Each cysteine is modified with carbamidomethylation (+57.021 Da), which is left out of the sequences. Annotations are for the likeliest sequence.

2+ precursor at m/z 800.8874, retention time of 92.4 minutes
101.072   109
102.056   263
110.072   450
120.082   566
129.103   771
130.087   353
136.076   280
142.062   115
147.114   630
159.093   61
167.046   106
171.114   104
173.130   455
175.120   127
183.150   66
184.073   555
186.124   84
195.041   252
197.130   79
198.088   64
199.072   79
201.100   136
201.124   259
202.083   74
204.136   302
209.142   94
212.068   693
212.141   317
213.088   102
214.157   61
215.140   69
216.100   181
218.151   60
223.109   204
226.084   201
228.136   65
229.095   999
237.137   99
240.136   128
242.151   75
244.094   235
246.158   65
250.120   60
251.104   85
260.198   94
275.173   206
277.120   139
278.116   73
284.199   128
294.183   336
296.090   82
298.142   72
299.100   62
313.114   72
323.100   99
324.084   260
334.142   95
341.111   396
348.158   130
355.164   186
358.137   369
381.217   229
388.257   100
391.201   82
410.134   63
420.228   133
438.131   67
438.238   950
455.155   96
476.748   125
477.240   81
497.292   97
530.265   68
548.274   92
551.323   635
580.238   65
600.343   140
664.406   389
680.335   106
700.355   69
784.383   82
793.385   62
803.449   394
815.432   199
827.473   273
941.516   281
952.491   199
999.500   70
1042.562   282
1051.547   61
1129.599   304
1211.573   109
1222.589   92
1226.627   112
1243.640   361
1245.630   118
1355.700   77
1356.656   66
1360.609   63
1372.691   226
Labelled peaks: 147.114 (y1 +K) | 294.183 (y2 +F) | 381.217 (y3 +S) | 438.238 (y4 +G) | 551.323 (y5 +L) | 664.406 (y6 +L) | 827.473 (y7 +Y) | 941.516 (y8 +N) | 1042.562 (y9 +T) | 1129.599 (y10 +S) | 1243.640 (y11 +N) | 1372.691 (y12 +E) | 229.095 (b2 +NN) | 358.137 (b3 +E) | 129.103 (y1-H2O) | 130.087 (y1-NH3) | 420.228 (y4-H2O) | 212.068 (b2-NH3) | 341.111 (b3-NH3) | 455.155 (b4-NH3) | 201.100 (a2) | 171.114 (LG internal) | 184.073 (NS-H2O internal) | 198.088 (TN-H2O internal) | 202.083 (NS internal) | 216.100 (TN internal) | 226.084 (NE-H2O internal) | 244.094 (NE internal) | 250.120 (NY-CO internal) | 278.116 (NY internal) | 284.199 (LLG internal) | 391.201 (NYL internal) | 102.056 (E immonium) | 120.082 (F immonium) | 136.076 (Y immonium)
Best hit: NNENSTNYLLGSFK
Reliability: very high
Mods: none
Elemental formula: C69H105N19O25
Error: +4.6 ppm
Intensity explained: 59%
Cleavages seen: 12 of 13
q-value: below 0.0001
Protein match: MHD domain-containing protein (CAALFM_C400420CA, A0A1D8PL12)
Taxon: Candida albicans

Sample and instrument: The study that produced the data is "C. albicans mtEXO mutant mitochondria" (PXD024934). The sample originates from Candida albicans. Experimental condition: material: isolated mitochondria; extract: FASP trypsin digest. Enzyme used for proteolysis: trypsin. The instrument in this experiment was LTQ Orbitrap Elite; ions were fragmented by HCD.